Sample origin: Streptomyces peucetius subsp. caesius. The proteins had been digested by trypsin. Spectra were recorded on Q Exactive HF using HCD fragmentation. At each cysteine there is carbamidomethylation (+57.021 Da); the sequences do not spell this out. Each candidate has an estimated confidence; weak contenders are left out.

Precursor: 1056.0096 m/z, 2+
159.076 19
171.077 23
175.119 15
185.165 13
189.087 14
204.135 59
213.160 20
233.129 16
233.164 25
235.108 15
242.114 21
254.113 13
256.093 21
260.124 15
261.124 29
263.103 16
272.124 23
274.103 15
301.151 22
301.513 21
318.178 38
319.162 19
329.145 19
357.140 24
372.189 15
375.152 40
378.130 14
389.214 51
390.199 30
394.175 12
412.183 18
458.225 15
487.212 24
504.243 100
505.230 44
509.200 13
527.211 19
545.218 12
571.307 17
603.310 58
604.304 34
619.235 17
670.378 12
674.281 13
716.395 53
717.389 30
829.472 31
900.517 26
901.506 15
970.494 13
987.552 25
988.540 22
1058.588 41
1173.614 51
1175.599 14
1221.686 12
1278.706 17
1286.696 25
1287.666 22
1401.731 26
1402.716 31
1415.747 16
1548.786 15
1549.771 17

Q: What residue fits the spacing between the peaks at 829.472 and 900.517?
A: Gap of 71.045 observed, consistent with residue mass 71.037 for alanine (A).

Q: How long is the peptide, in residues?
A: The peptide has 21 residues.

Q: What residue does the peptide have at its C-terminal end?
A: Lysine, i.e. K.

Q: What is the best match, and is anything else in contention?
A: STTGTDFDLDASALLVDANGK
Estimated probability: 99%

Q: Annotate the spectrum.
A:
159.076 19 internal TG
171.077 23 b2-H2O+
175.119 15 ?
185.165 13 internal LV-CO
189.087 14 b2+
204.135 59 y2+
213.160 20 internal LV
233.129 16 ?
233.164 25 ?
235.108 15 internal DF-CO
242.114 21 internal TTG-H2O
254.113 13 ?
256.093 21 internal GTD-H2O
260.124 15 internal TTG
261.124 29 ?
263.103 16 internal DF
272.124 23 b3-H2O+
274.103 15 internal GTD
301.151 22 y3-NH3+
301.513 21 ?
318.178 38 y3+
319.162 19 ?
329.145 19 b4-H2O+
357.140 24 ?
372.189 15 y4-NH3+
375.152 40 internal TGTD
378.130 14 internal DFD
389.214 51 y4+
390.199 30 ?
394.175 12 ?
412.183 18 ?
458.225 15 ?
487.212 24 y5-NH3+
504.243 100 y5+
505.230 44 ?
509.200 13 ?
527.211 19 ?
545.218 12 b6-H2O+
571.307 17 ?
603.310 58 y6+
604.304 34 ?
619.235 17 ?
670.378 12 ?
674.281 13 ?
716.395 53 y7+
717.389 30 ?
829.472 31 y8+
900.517 26 y9+
901.506 15 ?
970.494 13 ?
987.552 25 y10+
988.540 22 ?
1058.588 41 y11+
1173.614 51 y12+
1175.599 14 ?
1221.686 12 ?
1278.706 17 ?
1286.696 25 y13+
1287.666 22 ?
1401.731 26 y14+
1402.716 31 ?
1415.747 16 ?
1548.786 15 y15+
1549.771 17 ?

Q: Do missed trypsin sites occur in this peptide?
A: Count: 0.

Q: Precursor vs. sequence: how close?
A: Error in ppm: -0.9 (calculated m/z 1056.0106).

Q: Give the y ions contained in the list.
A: y2, y3, y4, y5, y6, y7, y8, y9, y10, y11, y12, y13, y14 and y15.